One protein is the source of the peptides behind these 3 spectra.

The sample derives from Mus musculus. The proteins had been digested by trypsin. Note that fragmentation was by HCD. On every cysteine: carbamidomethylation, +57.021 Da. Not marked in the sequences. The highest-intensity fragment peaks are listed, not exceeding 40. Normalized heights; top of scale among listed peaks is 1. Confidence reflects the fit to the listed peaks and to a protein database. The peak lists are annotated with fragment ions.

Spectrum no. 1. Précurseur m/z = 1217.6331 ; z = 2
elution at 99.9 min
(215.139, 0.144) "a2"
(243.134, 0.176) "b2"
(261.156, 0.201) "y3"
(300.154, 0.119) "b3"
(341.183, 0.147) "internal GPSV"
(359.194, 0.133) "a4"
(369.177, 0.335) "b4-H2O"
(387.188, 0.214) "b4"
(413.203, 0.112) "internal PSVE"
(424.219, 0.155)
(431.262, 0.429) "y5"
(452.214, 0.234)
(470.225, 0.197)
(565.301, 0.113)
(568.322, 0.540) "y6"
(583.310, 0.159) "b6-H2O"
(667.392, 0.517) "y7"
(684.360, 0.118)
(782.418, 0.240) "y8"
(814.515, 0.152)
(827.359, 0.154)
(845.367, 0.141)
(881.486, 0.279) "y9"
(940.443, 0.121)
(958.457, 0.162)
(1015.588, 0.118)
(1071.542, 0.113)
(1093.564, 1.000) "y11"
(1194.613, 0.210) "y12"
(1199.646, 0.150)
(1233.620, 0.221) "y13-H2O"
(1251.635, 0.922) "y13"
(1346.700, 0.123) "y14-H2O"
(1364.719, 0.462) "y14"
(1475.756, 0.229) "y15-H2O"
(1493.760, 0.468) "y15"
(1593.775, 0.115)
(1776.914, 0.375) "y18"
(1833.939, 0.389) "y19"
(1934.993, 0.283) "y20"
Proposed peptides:
1) IEGSITGPSVEIGTPDVDVHGLGGK - 99%

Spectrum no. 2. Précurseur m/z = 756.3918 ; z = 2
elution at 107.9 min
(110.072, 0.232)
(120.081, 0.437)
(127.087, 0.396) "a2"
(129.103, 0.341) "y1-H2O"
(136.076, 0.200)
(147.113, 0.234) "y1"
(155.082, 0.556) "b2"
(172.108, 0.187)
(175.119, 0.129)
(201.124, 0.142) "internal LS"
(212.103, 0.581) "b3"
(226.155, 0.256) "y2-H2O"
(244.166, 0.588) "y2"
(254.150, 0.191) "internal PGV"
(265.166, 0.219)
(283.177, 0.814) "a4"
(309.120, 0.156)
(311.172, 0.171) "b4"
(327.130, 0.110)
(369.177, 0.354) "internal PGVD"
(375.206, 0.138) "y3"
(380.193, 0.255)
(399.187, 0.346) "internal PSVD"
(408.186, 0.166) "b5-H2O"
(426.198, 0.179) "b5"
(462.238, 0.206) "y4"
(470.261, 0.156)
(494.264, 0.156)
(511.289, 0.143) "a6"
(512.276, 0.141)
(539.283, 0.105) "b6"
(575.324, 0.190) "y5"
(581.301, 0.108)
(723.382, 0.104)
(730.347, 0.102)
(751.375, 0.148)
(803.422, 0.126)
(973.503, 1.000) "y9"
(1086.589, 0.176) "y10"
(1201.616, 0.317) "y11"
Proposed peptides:
1) GPGVDLPSVDLSMPK - 99%

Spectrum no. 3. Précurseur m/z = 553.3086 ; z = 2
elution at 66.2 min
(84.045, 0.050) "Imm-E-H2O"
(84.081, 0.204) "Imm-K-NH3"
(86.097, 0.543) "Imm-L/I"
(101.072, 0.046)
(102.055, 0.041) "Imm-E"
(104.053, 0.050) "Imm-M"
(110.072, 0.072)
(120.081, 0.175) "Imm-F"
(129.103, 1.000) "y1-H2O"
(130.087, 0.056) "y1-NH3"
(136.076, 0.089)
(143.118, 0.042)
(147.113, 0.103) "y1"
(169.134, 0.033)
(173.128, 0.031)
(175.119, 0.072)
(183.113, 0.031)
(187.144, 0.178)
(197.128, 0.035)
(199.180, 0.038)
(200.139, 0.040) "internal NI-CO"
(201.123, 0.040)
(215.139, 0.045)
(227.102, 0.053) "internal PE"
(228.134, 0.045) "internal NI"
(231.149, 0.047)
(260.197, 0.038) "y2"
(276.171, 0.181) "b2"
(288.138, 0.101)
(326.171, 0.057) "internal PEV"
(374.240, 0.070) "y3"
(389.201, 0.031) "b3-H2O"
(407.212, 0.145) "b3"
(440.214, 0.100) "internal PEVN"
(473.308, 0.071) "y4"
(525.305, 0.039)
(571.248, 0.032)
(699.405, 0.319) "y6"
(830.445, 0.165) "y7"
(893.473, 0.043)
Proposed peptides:
1) FKMPEVNIK - 99%

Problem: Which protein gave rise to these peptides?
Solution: AHNAK nucleoprotein (Ahnak, E9Q616).